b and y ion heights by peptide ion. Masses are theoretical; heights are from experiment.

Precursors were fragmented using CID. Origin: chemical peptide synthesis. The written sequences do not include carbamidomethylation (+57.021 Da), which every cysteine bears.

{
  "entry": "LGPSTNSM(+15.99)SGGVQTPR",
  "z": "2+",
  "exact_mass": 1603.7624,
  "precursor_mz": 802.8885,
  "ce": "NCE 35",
  "peaks": [[268.1656, 1, "b3"], [272.1717, 12, "y2"], [355.1976, 1, "b4"], [373.2194, 14, "y3"], [401.2143, 1, "y8^2"], [456.2453, 1, "b5"], [474.7320, 1, "y9^2"], [501.2780, 14, "y4"], [518.2480, 1, "y10^2"], [570.2882, 2, "b6"], [575.2695, 1, "y11^2"], [600.3464, 5, "y5"], [625.7933, 1, "y12^2"], [657.3203, 8, "b7"], [657.3679, 8, "y6"], [669.3093, 1, "y13^2"], [714.3893, 14, "y7"], [717.8357, 100, "y14^2"], [746.3464, 19, "y15^2"], [804.3557, 1, "b8"], [891.3876, 2, "b9"], [948.4091, 11, "b10"], [948.4567, 11, "y9"], [1005.4306, 2, "b11"], [1035.4888, 19, "y10"], [1104.4990, 8, "b12"], [1149.5317, 19, "y11"], [1232.5576, 13, "b13"], [1250.5793, 11, "y12"], [1333.6052, 10, "b14"], [1337.6115, 3, "y13"], [1430.6581, 1, "b15"], [1434.6642, 1, "y14"]]
}

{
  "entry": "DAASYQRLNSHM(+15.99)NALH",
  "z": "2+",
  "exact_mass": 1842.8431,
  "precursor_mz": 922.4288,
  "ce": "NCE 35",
  "peaks": [[269.1608, 1, "y2"], [340.1979, 2, "y3"], [345.1405, 1, "b4"], [454.2408, 4, "y4"], [470.2087, 1, "y8^2"], [508.2038, 1, "b5"], [510.2489, 1, "b9^2"], [601.2762, 6, "y5"], [604.8013, 1, "y10^2"], [622.2944, 4, "b11^2"], [636.2624, 1, "b6"], [668.8306, 2, "y11^2"], [695.8121, 4, "b12^2"], [738.3351, 8, "y6"], [750.3622, 3, "y12^2"], [752.8335, 19, "b13^2"], [788.3521, 100, "b14^2"], [792.3635, 8, "b7"], [793.8782, 6, "y13^2"], [825.3672, 9, "y7"], [829.3968, 6, "y14^2"], [844.8941, 89, "b15^2"], [864.9153, 56, "y15^2"], [905.4476, 13, "b8"], [939.4102, 4, "y8"], [1019.4905, 19, "b9"], [1052.4941, 3, "y9"], [1106.5225, 11, "b10"], [1208.5953, 3, "y10"], [1243.5814, 17, "b11"], [1336.6539, 1, "y11"], [1390.6168, 5, "b12"], [1499.7172, 1, "y12"], [1504.6598, 3, "b13"], [1575.6969, 6, "b14"], [1586.7493, 1, "y13"], [1688.7809, 12, "b15"]]
}

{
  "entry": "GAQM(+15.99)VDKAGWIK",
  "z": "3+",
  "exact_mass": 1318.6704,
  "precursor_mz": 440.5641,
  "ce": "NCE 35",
  "peaks": [[129.0659, 5, "b2"], [130.6021, 1, "y2^2"], [147.1128, 1, "y1"], [223.6417, 1, "y3^2"], [252.1525, 1, "y4^2"], [257.1244, 2, "b3"], [260.1969, 1, "y2"], [287.6710, 1, "y5^2"], [351.7185, 11, "y6^2"], [373.6787, 3, "b7^2"], [404.1598, 3, "b4"], [409.1973, 17, "b8^2"], [409.2320, 17, "y7^2"], [446.2762, 1, "y3"], [458.7662, 7, "y8^2"], [503.2282, 22, "b5"], [503.2976, 22, "y4"], [530.7477, 2, "b10^2"], [532.2839, 40, "y9^2"], [574.3348, 9, "y5"], [587.2897, 57, "b11^2"], [596.3132, 100, "y10^2"], [618.2552, 5, "b6"], [631.8317, 1, "y11^2"], [702.4297, 1, "y6"], [746.3502, 1, "b7"], [817.3873, 1, "b8"], [817.4567, 1, "y7"], [874.4088, 1, "b9"], [916.5251, 1, "y8"], [1060.4880, 1, "b10"], [1063.5604, 1, "y9"]]
}

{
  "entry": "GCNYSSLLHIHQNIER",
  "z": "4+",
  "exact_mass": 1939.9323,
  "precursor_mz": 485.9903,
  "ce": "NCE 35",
  "peaks": [[175.1190, 1, "y1"], [218.0594, 11, "b2"], [266.1402, 1, "y6^3"], [266.1479, 1, "y4^2"], [304.1616, 1, "y2"], [330.1772, 2, "y5^2"], [332.1023, 1, "b3"], [349.5212, 1, "y8^3"], [387.2159, 1, "y9^3"], [398.7067, 1, "y6^2"], [417.2456, 1, "y3"], [424.9106, 3, "y10^3"], [428.2047, 1, "b11^3"], [453.9212, 4, "y11^3"], [455.2487, 3, "y7^2"], [470.8910, 1, "b12^3"], [495.1656, 1, "b4"], [508.9053, 1, "b13^3"], [516.7320, 1, "b9^2"], [523.7781, 6, "y8^2"], [531.2885, 2, "y4"], [537.2864, 24, "y13^3"], [573.2740, 1, "b10^2"], [575.3007, 100, "y14^3"], [580.3202, 8, "y9^2"], [582.1977, 1, "b5"], [589.6141, 1, "b15^3"], [636.8622, 4, "y10^2"], [641.8035, 3, "b11^2"], [659.3471, 1, "y5"], [669.2297, 1, "b6"], [680.3782, 7, "y11^2"], [723.8942, 30, "y12^2"], [762.8542, 1, "b13^2"], [782.3138, 1, "b7"], [796.4060, 1, "y6"], [805.4259, 1, "y13^2"], [819.3963, 1, "b14^2"], [895.3978, 1, "b8"], [909.4901, 1, "y7"], [1032.4568, 1, "b9"], [1272.7172, 1, "y10"]]
}

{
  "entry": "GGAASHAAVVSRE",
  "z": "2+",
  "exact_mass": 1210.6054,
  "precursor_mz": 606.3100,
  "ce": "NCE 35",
  "peaks": [[186.0873, 2, "b3"], [241.1113, 1, "b6^2"], [257.1244, 3, "b4"], [304.1616, 4, "y2"], [312.1484, 1, "b8^2"], [344.1565, 4, "b5"], [391.1936, 25, "y3"], [411.2169, 1, "b10^2"], [434.7354, 40, "y8^2"], [478.2514, 23, "y9^2"], [481.2154, 24, "b6"], [490.2620, 52, "y4"], [513.7700, 13, "y10^2"], [532.7834, 45, "b12^2"], [549.2885, 13, "y11^2"], [552.2525, 41, "b7"], [577.7993, 3, "y12^2"], [589.3304, 33, "y5"], [623.2896, 20, "b8"], [660.3675, 95, "y6"], [722.3580, 33, "b9"], [731.4046, 100, "y7"], [821.4265, 23, "b10"], [868.4636, 45, "y8"], [908.4584, 5, "b11"], [955.4955, 28, "y9"], [1026.5327, 3, "y10"], [1064.5596, 1, "b12"], [1097.5698, 1, "y11"]]
}

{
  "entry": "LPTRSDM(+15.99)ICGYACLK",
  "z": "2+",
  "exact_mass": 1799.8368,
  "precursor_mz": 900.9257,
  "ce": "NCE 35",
  "peaks": [[260.1969, 10, "y2"], [312.1918, 17, "b3"], [409.1973, 8, "b7^2"], [420.2275, 26, "y3"], [436.1937, 7, "y7^2"], [468.2929, 11, "b4"], [491.2646, 23, "y4"], [545.7546, 12, "b9^2"], [555.3250, 21, "b5"], [566.2534, 12, "y9^2"], [574.2654, 16, "b10^2"], [623.7669, 21, "y10^2"], [654.3279, 35, "y5"], [667.2829, 9, "y11^2"], [670.3519, 100, "b6"], [691.3156, 24, "b12^2"], [711.3494, 48, "y6"], [745.3334, 29, "y12^2"], [771.3309, 61, "b13^2"], [817.3873, 37, "b7"], [827.8729, 44, "b14^2"], [844.3837, 40, "y14^2"], [871.3801, 70, "y7"], [930.4713, 30, "b8"], [984.4641, 13, "y8"], [1090.5020, 19, "b9"], [1131.4995, 56, "y9"], [1147.5234, 5, "b10"], [1246.5265, 9, "y10"], [1310.5868, 22, "b11"], [1333.5585, 3, "y11"], [1381.6239, 29, "b12"], [1489.6597, 3, "y12"], [1541.6545, 8, "b13"], [1590.7073, 11, "y13"], [1654.7386, 16, "b14"]]
}

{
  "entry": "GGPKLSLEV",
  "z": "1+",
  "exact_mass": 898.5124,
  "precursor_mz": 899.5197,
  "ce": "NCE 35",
  "peaks": [[340.1979, 6, "b4"], [360.2129, 1, "y3"], [453.2820, 22, "b5"], [540.3140, 18, "b6"], [560.3290, 1, "y5"], [653.3981, 63, "b7"], [688.4240, 1, "y6"], [782.4407, 100, "b8"], [785.4767, 14, "y7"], [842.4982, 1, "y8"]]
}